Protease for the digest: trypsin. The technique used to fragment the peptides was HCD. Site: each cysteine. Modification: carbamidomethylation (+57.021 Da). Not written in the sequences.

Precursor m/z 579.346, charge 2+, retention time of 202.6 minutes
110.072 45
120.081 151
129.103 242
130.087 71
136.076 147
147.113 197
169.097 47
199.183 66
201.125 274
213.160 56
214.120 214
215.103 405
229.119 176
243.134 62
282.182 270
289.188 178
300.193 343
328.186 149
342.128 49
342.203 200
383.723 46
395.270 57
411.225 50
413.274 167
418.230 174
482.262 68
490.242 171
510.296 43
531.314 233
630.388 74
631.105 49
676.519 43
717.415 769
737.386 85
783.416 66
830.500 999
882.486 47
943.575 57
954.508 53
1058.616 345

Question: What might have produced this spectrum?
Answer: VN(+0.98)LLSVLEAAK, probability 0.99

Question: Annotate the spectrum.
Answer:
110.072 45 ?
120.081 151 ?
129.103 242 y1-H2O
130.087 71 y1-NH3
136.076 147 ?
147.113 197 y1
169.097 47 ?
199.183 66 ?
201.125 274 y2-NH3
213.160 56 internal VL
214.120 214 ?
215.103 405 b2
229.119 176 internal N(+0.98)L
243.134 62 internal LE
282.182 270 ?
289.188 178 y3
300.193 343 a3
328.186 149 b3
342.128 49 ?
342.203 200 internal N(+0.98)LL
383.723 46 ?
395.270 57 ?
411.225 50 ?
413.274 167 internal LLSV
418.230 174 y4
482.262 68 ?
490.242 171 ?
510.296 43 b5-H2O
531.314 233 y5
630.388 74 y6
631.105 49 ?
676.519 43 ?
717.415 769 y7
737.386 85 ?
783.416 66 ?
830.500 999 y8
882.486 47 ?
943.575 57 y9
954.508 53 ?
1058.616 345 y10